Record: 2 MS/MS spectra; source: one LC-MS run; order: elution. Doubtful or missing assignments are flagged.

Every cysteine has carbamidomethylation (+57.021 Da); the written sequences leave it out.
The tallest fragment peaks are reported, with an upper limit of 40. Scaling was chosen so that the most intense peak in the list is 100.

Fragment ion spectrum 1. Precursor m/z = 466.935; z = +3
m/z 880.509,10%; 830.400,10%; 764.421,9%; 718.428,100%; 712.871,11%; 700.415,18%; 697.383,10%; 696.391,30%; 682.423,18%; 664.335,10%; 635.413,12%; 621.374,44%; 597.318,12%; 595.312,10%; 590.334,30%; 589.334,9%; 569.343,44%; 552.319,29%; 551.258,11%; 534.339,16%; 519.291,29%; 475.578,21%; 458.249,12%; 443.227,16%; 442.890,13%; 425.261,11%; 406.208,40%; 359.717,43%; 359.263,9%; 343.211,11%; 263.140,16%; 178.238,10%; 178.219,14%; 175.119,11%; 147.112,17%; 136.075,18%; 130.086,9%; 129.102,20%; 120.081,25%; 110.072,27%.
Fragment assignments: y4 (406.21); b7 (696.39); y6 (590.33); y5 (519.29); H immonium (110.07); F immonium (120.08); b6 (597.32); y7-H2O++ (343.21); y1 (175.12); b9 (880.51)
Peptide matches:
#1 LHGFAAVLAIGSSR	90%
Protein match: E3 ubiquitin-protein ligase UBR4 (Ubr4, A2AN08); Position in protein: 1194-1207

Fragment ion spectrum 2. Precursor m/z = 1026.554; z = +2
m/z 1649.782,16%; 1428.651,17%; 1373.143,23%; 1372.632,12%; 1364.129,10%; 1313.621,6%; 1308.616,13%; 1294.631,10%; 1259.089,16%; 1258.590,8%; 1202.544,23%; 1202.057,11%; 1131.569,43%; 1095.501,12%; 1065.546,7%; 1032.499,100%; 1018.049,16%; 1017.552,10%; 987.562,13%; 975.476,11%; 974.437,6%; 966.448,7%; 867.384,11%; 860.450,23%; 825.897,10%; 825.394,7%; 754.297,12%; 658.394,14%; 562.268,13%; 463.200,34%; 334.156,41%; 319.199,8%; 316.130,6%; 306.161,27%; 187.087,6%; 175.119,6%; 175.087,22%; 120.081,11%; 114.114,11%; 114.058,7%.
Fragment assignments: p-NH3++ (1018.05); b8 (987.56); F immonium (120.08); p-H2O++ (1017.55); y3 (319.20); y10 (1065.55)
Peptide matches:
#1 VRVELLYNPAFCSLATAK	60%
#2 anything else	40%
Probable co-eluting peptide: FWEVISDEHGIDPSGNYVGDSDLQLER [z=3] - y1 (175.12); b2 (334.16); b3 (463.20); b4 (562.27); y7 (860.45); y8 (975.48); y9 (1032.50); y10 (1131.57); y11 (1294.63); b11 (1313.62); b12 (1428.65); y15 (1649.78)

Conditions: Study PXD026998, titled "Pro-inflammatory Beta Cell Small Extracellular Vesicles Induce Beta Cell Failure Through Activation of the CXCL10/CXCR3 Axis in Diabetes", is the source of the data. The sample under study is from Mus musculus. Sample conditions: strain: MIN6; material: small extracellular vesicles from beta cells. Protease for the digest: trypsin. MS2 spectra: HCD, acquired on Orbitrap Fusion Lumos.